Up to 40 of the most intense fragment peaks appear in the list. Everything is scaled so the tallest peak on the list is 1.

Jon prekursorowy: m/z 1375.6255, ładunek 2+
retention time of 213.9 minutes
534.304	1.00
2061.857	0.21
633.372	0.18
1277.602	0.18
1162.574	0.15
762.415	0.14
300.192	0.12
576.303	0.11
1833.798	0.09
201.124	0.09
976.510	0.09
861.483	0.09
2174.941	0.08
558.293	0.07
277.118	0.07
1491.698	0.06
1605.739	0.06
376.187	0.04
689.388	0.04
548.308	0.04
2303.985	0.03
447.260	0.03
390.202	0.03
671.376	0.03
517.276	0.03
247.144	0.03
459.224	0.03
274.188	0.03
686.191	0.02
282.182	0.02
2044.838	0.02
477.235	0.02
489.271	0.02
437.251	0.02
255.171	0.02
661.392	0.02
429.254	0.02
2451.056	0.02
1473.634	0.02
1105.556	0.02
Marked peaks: 534.304 = y4; 2061.857 = y16; 633.372 = y5; 1277.602 = y11; 1162.574 = y10; 762.415 = y6; 300.192 = b3; 576.303 = b5; 1833.798 = y15; 201.124 = b2; 976.510 = y8; 861.483 = y7; 2174.941 = y17; 558.293 = b5-H2O; 277.118 = int. FE; 1491.698 = y13; 1605.739 = y14; 376.187 = int. VFE; 689.388 = b6; 548.308 = a5; 2303.985 = y18; 447.260 = b4; 390.202 = int. FEI; 671.376 = b6-H2O; 517.276 = y4-NH3; 247.144 = int. VF; 274.188 = y2; 686.191 = int. C[+125.0477]C[+125.0477]ND; 282.182 = b3-H2O; 2044.838 = y16-NH3; 489.271 = int. LVFE; 437.251 = y3; 661.392 = a6; 429.254 = b4-H2O; 2451.056 = y19; 1473.634 = b11; 1105.556 = y9
Peptide matches:
- SLVFEIC[+125.0477]C[+125.0477]NDVDGEDVEVPYVR: 99%
Modifications: N-ethylmaleimide on C7 and N-ethylmaleimide on C8
Chemical formula: C120H180N28O42S2
Monoisotopic mass: 2749.2251 Da
Mass error: +4.1 ppm
Matched intensity: 98%
From protein: E1 ubiquitin-activating enzyme (Uba1, Q8T0L3)
Protein positions: 1166-1187
Species: Drosophila melanogaster
Observed mass: 2749.236 Da

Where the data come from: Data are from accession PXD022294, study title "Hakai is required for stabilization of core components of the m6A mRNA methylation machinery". Taxonomy: Drosophila melanogaster. Conditions of this sample: strain: S2R+; material: cells; genotype: control knockdown (lacZ dsRNA). Digestion protease: trypsin. Instrument = Q Exactive Plus; fragmentation = HCD.